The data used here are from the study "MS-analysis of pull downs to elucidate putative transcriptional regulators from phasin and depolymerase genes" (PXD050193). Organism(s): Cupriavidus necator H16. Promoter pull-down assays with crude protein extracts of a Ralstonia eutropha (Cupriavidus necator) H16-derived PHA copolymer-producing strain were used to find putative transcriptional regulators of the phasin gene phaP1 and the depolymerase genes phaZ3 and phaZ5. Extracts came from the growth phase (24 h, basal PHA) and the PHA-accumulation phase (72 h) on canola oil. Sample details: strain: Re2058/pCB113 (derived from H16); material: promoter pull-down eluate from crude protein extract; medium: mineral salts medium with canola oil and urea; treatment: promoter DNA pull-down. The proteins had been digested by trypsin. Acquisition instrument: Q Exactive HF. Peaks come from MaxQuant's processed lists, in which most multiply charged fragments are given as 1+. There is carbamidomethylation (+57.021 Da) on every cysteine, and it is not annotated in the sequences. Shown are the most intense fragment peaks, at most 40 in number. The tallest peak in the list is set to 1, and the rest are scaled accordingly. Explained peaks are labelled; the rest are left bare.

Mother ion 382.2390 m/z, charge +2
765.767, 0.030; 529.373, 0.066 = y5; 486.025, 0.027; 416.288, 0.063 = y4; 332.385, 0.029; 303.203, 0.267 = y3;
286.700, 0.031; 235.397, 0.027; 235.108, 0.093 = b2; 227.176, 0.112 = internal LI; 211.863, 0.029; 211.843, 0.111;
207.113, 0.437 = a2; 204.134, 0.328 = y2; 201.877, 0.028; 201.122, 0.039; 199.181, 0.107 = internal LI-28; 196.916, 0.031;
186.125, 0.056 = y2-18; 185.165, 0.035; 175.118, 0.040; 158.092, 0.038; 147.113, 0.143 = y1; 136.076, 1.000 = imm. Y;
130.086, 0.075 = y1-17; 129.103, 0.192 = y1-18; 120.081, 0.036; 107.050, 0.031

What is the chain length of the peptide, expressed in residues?
Number of residues: 7.

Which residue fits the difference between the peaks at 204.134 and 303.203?
gap=99.069; residue=valine (V); residue mass=99.068

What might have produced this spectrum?
- AYLIVGK (99%)

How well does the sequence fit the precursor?
Calculated m/z 382.2393 implies an error of -0.7 ppm.

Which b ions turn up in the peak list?
b2.